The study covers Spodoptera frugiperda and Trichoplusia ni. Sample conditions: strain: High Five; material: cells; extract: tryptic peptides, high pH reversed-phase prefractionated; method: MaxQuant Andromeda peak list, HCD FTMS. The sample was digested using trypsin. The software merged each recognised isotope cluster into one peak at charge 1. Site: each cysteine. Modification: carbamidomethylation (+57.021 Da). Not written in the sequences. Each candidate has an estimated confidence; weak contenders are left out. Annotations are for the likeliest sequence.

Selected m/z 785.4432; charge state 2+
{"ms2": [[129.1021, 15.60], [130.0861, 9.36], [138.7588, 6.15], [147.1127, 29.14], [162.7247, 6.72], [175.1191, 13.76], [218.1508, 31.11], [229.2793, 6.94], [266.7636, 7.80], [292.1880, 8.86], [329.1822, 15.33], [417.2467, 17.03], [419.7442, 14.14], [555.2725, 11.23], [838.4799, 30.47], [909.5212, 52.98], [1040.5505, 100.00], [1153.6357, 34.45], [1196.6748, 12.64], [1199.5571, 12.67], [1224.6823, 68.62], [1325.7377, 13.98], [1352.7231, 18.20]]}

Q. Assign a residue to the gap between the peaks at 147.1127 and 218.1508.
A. The difference is 71.0381, which corresponds to alanine (A), residue mass 71.0371.

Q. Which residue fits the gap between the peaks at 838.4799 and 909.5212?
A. Gap 71.0413: alanine (A), residue mass 71.0371.

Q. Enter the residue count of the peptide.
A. It contains 15 residues.

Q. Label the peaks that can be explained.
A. 1040.5505 is b10, 1224.6823 is b12, 909.5212 is b9, 1153.6357 is b11, 218.1508 is y2, 838.4799 is b8, 147.1127 is y1, 1352.7231 is b13, 417.2467 is y4, 129.1021 is y1-H2O, 329.1822 is y3-NH3, 419.7442 is b8++, 130.0861 is y1-NH3

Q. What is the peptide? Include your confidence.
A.
#1 LRAPLTADAMLAQAK (high, 99%)